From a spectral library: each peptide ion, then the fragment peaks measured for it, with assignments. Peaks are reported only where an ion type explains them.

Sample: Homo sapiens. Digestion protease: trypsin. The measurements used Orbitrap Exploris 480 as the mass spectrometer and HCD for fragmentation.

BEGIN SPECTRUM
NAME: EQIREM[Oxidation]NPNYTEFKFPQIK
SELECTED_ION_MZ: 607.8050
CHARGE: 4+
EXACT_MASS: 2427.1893
# m/z	Rel. Int. %	annotation
258.109	19	b2
260.196	21	y2
316.694	15	y5^2
454.276	32	y7^2
485.309	100	y4
504.605	26	y12^3
504.938	33	y12^3+i
509.281	32	b4-H2O
547.233	14	internal-REM[Oxidation]N
632.378	89	y5
638.328	51	b5-H2O
650.852	39	y10^2
707.870	25	y11^2
756.402	58	y12^2
760.478	22	y6
785.362	22	b6-H2O
899.393	54	b7-H2O
907.539	29	y7
917.425	27	b7
1036.581	21	y8
1137.640	30	y9
END SPECTRUM
Conf.: confident, 99%

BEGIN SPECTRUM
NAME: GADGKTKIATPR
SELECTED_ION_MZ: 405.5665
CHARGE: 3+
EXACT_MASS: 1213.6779
# m/z	Rel. Int. %	annotation
129.066	15	b2
175.119	41	y1
255.146	21	y2-NH3
272.173	23	y2
301.151	11	internal-DGK
373.219	29	y3
386.224	11	b8^2
426.248	25	y4-H2O
429.208	19	b5
444.256	100	y4
512.282	25	b11-NH3^2
557.336	64	y5
658.354	34	b7
END SPECTRUM
Conf.: confident, 99%

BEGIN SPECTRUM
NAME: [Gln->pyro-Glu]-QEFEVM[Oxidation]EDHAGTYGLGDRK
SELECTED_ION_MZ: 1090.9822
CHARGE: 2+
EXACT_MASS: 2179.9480
# m/z	Rel. Int. %	annotation
277.085	3	internal-M[Oxidation]E
277.118	16	internal-EF
286.188	3	y2-NH3
303.214	18	y2
360.152	3	a3
388.150	15	b3
392.111	4	internal-M[Oxidation]ED
457.245	2	y4-H2O
475.261	8	y4
517.192	22	b4
587.804	10	y11^2
616.262	11	b5
645.374	11	y6
699.294	3	b6-CH4SO
700.826	3	y13-H2O^2
751.356	10	y14-CH4SO^2
763.302	3	b6
783.351	10	y14^2
800.884	7	y15-CH4SO^2
808.426	10	y7
832.886	7	y15^2
966.499	29	y9
1017.933	3	b18^2
1026.938	10	y18-NH3^2
1037.533	26	y10
1058.987	100	precursor-CH4SO^2
1081.987	20	precursor-H2O^2
1082.474	22	precursor-NH3^2
1144.428	9	b9
1174.596	31	y11
1215.461	6	b10
1289.632	16	y12
1418.666	10	y13
1565.691	5	y14
END SPECTRUM
Conf.: confident, 99%